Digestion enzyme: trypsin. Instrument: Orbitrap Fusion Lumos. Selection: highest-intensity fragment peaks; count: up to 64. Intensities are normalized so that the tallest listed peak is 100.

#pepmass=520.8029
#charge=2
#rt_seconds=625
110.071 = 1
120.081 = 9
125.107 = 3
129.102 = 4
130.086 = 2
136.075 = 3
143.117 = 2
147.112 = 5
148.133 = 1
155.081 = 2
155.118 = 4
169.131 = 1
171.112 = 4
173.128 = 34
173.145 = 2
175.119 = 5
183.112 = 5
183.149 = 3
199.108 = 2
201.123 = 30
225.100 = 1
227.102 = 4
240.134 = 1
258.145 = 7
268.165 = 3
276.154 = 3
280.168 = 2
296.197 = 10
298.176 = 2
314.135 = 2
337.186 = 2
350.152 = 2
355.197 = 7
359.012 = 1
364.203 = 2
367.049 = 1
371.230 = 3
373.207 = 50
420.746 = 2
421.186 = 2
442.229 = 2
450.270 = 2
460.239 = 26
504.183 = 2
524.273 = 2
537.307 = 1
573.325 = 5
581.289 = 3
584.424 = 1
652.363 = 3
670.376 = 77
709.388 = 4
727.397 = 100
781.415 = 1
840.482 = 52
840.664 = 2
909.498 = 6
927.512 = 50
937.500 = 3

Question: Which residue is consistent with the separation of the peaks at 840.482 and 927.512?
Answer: Between the peaks lies a gap of 87.030, matching serine (S), for which the residue mass is 87.032.

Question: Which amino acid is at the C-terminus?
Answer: The residue is lysine (K).

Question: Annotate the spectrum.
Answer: 147.112 -> y_1 +K, 276.154 -> y_2 +E, 373.207 -> y_3 +P, 460.239 -> y_4 +S, 573.325 -> y_5 +L, 670.376 -> y_6 +P, 727.397 -> y_7 +G, 364.203 -> y_7²⁺, 840.482 -> y_8 +L, 420.746 -> y_8²⁺, 927.512 -> y_9 +S, 201.123 -> b_2 +LS, 371.230 -> b_4 +LG, 129.102 -> y_1-H2O, 130.086 -> y_1-NH3, 258.145 -> y_2-H2O, 355.197 -> y_3-H2O, 442.229 -> y_4-H2O, 652.363 -> y_6-H2O, 709.388 -> y_7-H2O, 909.498 -> y_9-H2O, 183.112 -> b_2-H2O, 296.197 -> b_3-H2O, 450.270 -> b_5-H2O, 173.128 -> a_2, 143.117 -> int(LG-CO), 155.081 -> int(GP), 171.112 -> int(LG), 199.108 -> int(PE-CO), 227.102 -> int(PE), 268.165 -> int(LGP), 298.176 -> int(PLS), 314.135 -> int(SPE), 524.273 -> int(PLSPE)

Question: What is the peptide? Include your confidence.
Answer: LSLGPLSPEK (0.99)